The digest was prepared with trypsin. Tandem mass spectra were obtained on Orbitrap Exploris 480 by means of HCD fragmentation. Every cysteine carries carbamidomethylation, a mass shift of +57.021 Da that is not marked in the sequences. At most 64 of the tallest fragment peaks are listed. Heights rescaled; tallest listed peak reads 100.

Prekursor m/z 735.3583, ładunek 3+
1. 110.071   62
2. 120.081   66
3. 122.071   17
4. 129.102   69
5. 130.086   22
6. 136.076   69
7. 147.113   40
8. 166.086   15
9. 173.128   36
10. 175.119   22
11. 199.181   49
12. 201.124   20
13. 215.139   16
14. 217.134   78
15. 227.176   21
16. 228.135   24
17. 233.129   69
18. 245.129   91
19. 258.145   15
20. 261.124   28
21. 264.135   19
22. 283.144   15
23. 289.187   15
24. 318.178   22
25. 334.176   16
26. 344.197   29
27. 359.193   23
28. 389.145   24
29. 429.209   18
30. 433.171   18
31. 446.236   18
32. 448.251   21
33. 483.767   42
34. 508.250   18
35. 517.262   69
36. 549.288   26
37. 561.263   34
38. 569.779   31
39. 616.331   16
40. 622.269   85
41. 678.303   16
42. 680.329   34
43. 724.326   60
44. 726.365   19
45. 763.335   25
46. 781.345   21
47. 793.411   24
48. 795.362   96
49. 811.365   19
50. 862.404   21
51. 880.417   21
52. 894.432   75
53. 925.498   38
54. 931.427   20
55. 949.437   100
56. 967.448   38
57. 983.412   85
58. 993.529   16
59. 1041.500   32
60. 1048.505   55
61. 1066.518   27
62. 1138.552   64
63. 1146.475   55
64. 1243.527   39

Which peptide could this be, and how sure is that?
EAVAHGDTVSVPFVAYDQNGK
How sure: very high

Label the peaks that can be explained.
949.437 b10-H2O, 795.362 y7, 245.129 PF internal, 217.134 PF-CO internal, 894.432 y8, 136.076 Y immonium, 129.102 y1-H2O, 120.081 F immonium, 1138.552 y10, 110.071 H immonium, 724.326 y6, 1048.505 b11-H2O, 147.113 y1, 967.448 b10, 173.128 TV-CO internal, 561.263 y5, 1041.500 y9, 569.779 y10^2, 344.197 VPF internal, 1066.518 b11, 763.335 b8-H2O, 130.086 y1-NH3, 318.178 y3, 781.345 b8, 862.404 b9-H2O, 880.417 b9, 201.124 TV internal, 446.236 y4, 508.250 b5, 429.209 y4-NH3, 334.176 VAY internal

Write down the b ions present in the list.
b5, b8, b9, b10 and b11.

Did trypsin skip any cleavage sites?
The peptide contains none.